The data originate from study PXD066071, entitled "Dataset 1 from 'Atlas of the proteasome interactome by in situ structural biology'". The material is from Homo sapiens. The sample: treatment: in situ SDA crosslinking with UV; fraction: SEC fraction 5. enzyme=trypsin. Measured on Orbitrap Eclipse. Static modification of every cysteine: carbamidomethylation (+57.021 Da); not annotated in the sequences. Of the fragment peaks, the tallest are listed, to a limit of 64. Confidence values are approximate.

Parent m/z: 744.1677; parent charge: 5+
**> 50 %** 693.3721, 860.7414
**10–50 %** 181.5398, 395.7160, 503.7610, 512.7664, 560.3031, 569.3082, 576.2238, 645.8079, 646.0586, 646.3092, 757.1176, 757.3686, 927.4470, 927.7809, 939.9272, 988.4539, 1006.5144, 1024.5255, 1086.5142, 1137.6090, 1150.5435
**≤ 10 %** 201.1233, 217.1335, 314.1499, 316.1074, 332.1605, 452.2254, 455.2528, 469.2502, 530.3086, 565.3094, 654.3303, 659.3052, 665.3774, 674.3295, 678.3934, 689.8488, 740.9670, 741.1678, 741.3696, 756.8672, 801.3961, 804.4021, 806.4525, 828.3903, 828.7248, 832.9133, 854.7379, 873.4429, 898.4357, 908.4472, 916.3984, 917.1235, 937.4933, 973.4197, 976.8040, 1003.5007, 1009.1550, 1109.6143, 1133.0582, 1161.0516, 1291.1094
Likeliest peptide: YRPLYPFSLPYSDFPRPLPHATQGPAATPYHC (high)
Modifications: only the fixed ones | Precursor error: -0.4 ppm | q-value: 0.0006 | Organism: Homo sapiens | Precursor neutral mass: 3715.802 Da | Residues whose order the peaks leave open: Y1-L4, Y11-Q23, P25-T28, P29-Y30, H31-C32
Annotation:
m/z 201.1233: int(SL)
m/z 314.1499: int(PFS-H2O)
m/z 316.1074: y2
m/z 332.1605: int(PFS)
m/z 395.7160: b6^2
m/z 469.2502: b7^2
m/z 503.7610: b8-H2O^2
m/z 512.7664: b8^2
m/z 530.3086: b4
m/z 560.3031: b9-H2O^2
m/z 569.3082: b9^2
m/z 576.2238: y4
m/z 665.3774: a5
m/z 693.3721: b5
m/z 828.3903: y22^3
m/z 828.7248: y22^3 13C
m/z 860.7414: y23^3
m/z 898.4357: y24^3
m/z 916.3984: y8
m/z 927.4470: y25^3
m/z 927.7809: y25^3 13C
m/z 937.4933: b7
m/z 973.4197: y9
m/z 1006.5144: b8-H2O
m/z 1024.5255: b8
m/z 1109.6143: a9
m/z 1137.6090: b9